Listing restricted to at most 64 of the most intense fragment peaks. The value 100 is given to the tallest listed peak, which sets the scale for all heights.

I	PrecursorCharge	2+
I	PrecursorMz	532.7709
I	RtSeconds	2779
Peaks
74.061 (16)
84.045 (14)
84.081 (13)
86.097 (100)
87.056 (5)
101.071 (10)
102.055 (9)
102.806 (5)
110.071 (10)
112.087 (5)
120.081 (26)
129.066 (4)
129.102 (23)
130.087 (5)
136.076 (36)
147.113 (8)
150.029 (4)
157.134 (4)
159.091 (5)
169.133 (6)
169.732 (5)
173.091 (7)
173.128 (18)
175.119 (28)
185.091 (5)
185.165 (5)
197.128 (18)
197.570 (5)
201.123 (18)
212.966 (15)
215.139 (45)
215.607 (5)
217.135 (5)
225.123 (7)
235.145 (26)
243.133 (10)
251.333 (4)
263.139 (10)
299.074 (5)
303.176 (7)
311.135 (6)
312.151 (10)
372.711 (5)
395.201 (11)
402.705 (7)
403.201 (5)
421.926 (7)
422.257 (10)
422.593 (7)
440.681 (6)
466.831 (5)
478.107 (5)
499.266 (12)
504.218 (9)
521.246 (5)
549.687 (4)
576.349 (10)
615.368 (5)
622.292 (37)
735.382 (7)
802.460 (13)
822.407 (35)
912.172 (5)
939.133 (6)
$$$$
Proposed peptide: EISLTW[+31.9898]QR
Est. probability: 0.90
Calculated mass: 1063.5298 Da
Error: -2.4 ppm
Cleavages seen: 6 of 7
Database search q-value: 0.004
Precursor neutral mass: 1063.527 Da
What each peak is:
* 86.10 = immonium L/I
* 215.14 = a2
* 622.29 = y4
* 822.41 = y6
* 175.12 = y1
* 173.13 = int. IS-CO
* 201.12 = int. IS
* 74.06 = immonium T
* 84.05 = immonium E-H2O
* 101.07 = immonium Q
* 243.13 = b2
* 312.15 = b3-H2O
* 102.06 = a1
* 504.22 = y3-NH3
* 225.12 = b2-H2O
* 735.38 = y5
* 402.71 = y6-H2O(2+)
* 303.18 = y2
* 521.25 = y3
* 112.09 = immonium R-NH3
* 159.09 = immonium W

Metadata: Taxon: Bos taurus. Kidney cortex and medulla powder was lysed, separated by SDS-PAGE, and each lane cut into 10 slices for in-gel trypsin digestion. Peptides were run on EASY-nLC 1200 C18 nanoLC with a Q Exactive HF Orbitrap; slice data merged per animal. Experimental condition: strain: German Holstein; material: kidney cortex and medulla; medium: total mixed ration, 15% crude protein. Digestion: trypsin. Mass spectrometer: Q Exactive HF.